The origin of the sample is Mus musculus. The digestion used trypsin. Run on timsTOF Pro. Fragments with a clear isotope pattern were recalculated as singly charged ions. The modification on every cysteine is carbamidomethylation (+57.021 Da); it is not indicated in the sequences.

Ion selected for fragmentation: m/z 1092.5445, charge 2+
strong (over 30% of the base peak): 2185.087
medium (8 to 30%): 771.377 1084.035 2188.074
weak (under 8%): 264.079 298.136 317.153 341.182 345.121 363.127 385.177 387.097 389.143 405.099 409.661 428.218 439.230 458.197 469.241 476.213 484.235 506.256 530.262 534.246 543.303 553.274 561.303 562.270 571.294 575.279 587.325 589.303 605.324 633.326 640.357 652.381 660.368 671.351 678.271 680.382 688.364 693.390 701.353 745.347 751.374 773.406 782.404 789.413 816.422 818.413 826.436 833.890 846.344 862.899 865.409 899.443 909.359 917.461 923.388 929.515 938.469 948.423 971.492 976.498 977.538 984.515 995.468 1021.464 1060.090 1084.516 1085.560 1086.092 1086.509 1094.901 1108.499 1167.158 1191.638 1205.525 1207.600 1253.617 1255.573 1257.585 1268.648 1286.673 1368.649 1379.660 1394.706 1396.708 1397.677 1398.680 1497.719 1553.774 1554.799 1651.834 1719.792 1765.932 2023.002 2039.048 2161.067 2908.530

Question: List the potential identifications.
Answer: TCTLLVQLFDQNAQNYQK
Reliability: 0.99

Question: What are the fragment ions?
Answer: 345.121 is b3-H2O, 363.127 is b3, 476.213 is b4, 561.303 is a5, 571.294 is b5-H2O, 589.303 is b5, 660.368 is a6, 688.364 is b6, 751.374 is y6, 816.422 is b7, 865.409 is y7, 929.515 is b8, 1084.035 is precursor-NH3(2+), 1108.499 is y9, 1255.573 is y10, 1368.649 is y11

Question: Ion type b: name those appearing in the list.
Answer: b3, b4, b5, b6, b7 and b8.

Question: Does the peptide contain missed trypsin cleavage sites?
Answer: No missed cleavages.